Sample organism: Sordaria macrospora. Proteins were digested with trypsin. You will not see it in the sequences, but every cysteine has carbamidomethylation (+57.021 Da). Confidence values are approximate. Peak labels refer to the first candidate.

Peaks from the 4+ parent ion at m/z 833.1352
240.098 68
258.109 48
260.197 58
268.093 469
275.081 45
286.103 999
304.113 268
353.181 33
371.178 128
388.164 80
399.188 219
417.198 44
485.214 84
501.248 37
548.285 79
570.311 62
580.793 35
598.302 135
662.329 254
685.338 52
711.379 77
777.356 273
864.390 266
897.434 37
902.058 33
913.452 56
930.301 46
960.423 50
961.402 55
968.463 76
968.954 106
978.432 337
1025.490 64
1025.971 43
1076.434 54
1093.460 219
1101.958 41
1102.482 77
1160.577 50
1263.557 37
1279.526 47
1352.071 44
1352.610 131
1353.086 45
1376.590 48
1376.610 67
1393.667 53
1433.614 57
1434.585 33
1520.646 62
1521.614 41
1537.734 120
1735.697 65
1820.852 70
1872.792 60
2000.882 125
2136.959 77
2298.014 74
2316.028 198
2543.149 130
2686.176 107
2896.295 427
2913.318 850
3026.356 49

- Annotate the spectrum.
  260.197 = y2 +LK; 548.285 = y4 +CQ; 662.329 = y5 +N; 777.356 = y6 +D; 864.390 = y7 +S; 978.432 = y8 +N; 1093.460 = y9 +D; 1279.526 = y10 +W; 1376.590 = y11 +P; 1433.614 = y12 +G; 1520.646 = y13 +S; 1872.792 = y16 +HSQ; 2000.882 = y17 +K; 2316.028 = y20 +LSD; 2543.149 = y22 +NL; 2913.318 = y25 +PIC; 304.113 = b3 +DST; 417.198 = b4 +L; 960.423 = y8-H2O; 961.402 = y8-NH3; 1076.434 = y9-NH3; 2298.014 = y20-H2O; 1263.557 = y22-NH3(2+); 2686.176 = y23-NH3; 2896.295 = y25-NH3; 286.103 = b3-H2O; 399.188 = b4-H2O; 968.463 = b18-H2O(2+); 968.954 = b18-NH3(2+); 275.081 = int. CN; 388.164 = int. ICN; 485.214 = int. PICN; 501.248 = int. ICNL; 598.302 = int. PICNL

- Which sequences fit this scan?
  DSTLPICNLLSDKHSQSGPWDNSDNCQLK
Chance of being right: 0.99

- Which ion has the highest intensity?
  The ion at m/z 286.103 is b3-H2O, corresponding to the first 3 residues (DST), charge 1+ after loss of water.

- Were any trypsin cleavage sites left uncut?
  Missed sites: 1, after K13.